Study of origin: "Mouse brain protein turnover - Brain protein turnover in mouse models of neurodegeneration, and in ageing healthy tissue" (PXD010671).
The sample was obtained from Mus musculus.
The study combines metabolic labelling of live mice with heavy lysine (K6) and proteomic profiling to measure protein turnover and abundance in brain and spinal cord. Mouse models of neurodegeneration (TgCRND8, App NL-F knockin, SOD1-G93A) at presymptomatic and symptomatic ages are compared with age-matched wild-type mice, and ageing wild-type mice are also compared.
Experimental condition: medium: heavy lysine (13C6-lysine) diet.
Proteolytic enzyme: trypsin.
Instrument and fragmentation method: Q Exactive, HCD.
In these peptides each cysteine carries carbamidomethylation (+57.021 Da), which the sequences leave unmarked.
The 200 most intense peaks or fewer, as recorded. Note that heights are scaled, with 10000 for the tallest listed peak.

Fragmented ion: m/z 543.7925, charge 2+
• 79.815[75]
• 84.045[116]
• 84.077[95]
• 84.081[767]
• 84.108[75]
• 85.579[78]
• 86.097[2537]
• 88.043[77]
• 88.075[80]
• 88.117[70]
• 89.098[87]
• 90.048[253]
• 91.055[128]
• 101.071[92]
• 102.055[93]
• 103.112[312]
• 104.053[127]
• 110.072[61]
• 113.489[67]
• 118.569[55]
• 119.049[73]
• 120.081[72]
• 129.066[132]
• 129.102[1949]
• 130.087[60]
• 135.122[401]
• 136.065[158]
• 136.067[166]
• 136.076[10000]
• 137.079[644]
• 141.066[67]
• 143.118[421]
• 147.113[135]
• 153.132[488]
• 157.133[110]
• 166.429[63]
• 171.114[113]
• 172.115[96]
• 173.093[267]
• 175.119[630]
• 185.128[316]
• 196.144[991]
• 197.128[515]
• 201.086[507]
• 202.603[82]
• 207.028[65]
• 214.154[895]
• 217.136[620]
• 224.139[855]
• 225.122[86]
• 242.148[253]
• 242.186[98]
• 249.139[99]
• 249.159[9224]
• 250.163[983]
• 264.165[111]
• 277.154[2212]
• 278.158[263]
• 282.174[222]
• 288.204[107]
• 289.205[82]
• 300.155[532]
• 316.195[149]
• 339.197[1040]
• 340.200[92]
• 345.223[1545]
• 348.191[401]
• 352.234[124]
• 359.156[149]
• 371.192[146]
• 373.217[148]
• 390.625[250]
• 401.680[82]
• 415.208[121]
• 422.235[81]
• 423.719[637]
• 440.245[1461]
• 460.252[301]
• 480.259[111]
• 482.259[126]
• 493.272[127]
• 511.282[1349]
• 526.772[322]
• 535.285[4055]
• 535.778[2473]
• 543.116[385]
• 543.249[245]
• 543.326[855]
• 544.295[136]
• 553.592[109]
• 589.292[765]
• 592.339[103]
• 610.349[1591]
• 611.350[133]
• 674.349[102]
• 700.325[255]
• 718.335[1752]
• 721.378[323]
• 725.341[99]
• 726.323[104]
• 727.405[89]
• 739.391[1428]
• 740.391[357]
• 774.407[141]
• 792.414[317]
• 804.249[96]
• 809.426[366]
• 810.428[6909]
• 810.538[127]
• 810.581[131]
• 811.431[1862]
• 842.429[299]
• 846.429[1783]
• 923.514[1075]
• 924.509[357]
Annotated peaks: 84.045 (immonium E-18), 86.097 (immonium L/I), 102.055 (immonium E), 135.122 (y1-18), 136.076 (immonium Y), 137.079 (immonium Y isotope), 143.118 (int VA-28), 153.132 (y1), 157.133 (int LA-28), 171.114 (int VA), 173.093 (int AT), 185.128 (int LA), 201.086 (int AE), 249.159 (a2), 250.163 (a2 isotope), 264.165 (y2-18), 277.154 (b2), 278.158 (b2 isotope), 282.174 (y2), 300.155 (int AEV), 339.197 (y3), 340.200 (y3 isotope), 348.191 (b3), 359.156 (int ATGE), 371.192 (int AEVA), 422.235 (y4-18), 440.245 (y4), 493.272 (y5-18), 511.282 (y5), 592.339 (y6-18), 610.349 (y6), 611.350 (y6 isotope), 721.378 (y7-18), 739.391 (y7), 740.391 (y7 isotope), 792.414 (y8-18), 810.428 (y8), 811.431 (y8 isotope), 923.514 (y9)
Suggested sequence: YLAEVATGEK(+6)
Reliability: confident, 99%
Modified residues: a heavy SILAC label on K10 | Mass error: +0.4 ppm | Matched intensity: 62% | Bond coverage: 9 of 9 | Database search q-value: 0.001 | Protein's organism: Mus musculus | Order not shown by the fragments: none